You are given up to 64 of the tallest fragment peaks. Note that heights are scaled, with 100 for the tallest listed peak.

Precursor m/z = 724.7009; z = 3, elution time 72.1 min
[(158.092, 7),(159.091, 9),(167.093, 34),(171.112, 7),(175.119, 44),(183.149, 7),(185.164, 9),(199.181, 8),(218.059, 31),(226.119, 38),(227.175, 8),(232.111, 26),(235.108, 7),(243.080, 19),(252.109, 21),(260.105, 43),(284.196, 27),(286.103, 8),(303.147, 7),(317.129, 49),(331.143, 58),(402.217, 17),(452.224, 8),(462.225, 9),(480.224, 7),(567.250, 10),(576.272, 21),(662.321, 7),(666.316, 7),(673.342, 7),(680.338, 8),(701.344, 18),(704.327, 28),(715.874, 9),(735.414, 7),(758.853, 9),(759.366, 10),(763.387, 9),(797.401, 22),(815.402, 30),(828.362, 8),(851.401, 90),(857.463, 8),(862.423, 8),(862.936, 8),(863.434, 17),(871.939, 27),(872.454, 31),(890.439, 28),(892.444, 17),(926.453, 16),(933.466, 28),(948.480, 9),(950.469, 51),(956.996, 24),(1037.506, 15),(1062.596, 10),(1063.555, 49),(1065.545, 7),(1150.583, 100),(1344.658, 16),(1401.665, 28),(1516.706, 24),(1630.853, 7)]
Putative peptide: VC(+57.02)GLLLDGH(+57.02)SLVFQNTGER - probable, 90%
Molecular formula: C93H150N28O30S
Precursor mass error: +0.7 ppm
Matched intensity: 68%
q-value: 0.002
Protein match: Reelin (DPMN_131701, A0A9D4FR46)
Neutral mass: 2171.081 Da
Stretches of unproven order: V1-C2, T16-E18
Assigned peaks: 158.092: y1-NH3, 171.112: GL internal, 175.119: y1, 199.181: LL-CO internal, 218.059: C(+57.02)G internal, 227.175: LL internal, 232.111: a2, 252.109: GH(+57.02) internal, 260.105: b2, 284.196: GLL internal, 317.129: b3, 331.143: C(+57.02)GL internal, 452.224: GH(+57.02)SL internal, 462.225: y4, 576.272: y5, 701.344: y12++, 704.327: y6, 758.853: y13++, 815.402: y14++, 851.401: y7, 862.936: y15-H2O++, 863.434: y15-NH3++, 871.939: y15++, 926.453: b17-NH3++, 948.480: y17-NH3++, 950.469: y8, 956.996: y17++, 1063.555: y9, 1150.583: y10, 1344.658: y11, 1401.665: y12, 1516.706: y13

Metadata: The sample material stems from Dreissena polymorpha. For digestion, trypsin was used. Source instrument: Q Exactive HF.